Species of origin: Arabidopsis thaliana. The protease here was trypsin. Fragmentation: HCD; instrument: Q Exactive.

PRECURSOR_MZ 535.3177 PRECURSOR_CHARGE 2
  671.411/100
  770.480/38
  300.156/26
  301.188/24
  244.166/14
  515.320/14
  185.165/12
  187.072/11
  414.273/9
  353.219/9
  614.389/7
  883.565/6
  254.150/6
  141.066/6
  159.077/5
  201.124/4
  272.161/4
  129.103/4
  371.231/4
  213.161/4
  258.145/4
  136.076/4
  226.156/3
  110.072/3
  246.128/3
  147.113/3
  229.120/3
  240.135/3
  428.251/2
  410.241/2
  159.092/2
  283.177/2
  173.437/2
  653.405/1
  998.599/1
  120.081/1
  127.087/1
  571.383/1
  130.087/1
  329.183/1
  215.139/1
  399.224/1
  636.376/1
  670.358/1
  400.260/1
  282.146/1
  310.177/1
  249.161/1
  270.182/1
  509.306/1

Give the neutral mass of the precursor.
M = (m/z − 1.00728) × 2 = 1068.621 Da.

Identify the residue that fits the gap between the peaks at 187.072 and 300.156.
Between the peaks lies a gap of 113.084, matching leucine or isoleucine (L/I), for which the residue mass is 113.084.

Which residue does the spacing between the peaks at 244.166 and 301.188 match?
The difference is 57.022, which corresponds to glycine (G), residue mass 57.021.

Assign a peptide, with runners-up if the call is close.
ADLVGVTLGPK (confident)

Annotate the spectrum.
147.113,y1 +K
244.166,y2 +P
301.188,y3 +G
414.273,y4 +L
515.320,y5 +T
614.389,y6 +V
671.411,y7 +G
770.480,y8 +V
883.565,y9 +L
998.599,y10 +D
187.072,b2 +AD
300.156,b3 +L
399.224,b4 +V
129.103,y1-H2O
130.087,y1-NH3
226.156,y2-H2O
283.177,y3-H2O
249.161,y5-H2O++
653.405,y7-H2O
282.146,b3-H2O
159.077,a2
272.161,a3
371.231,a4
185.165,int. LV-CO
201.124,int. VT
213.161,int. LV
215.139,int. TL
229.120,int. DL
240.135,int. GVT-H2O
258.145,int. GVT
270.182,int. LVG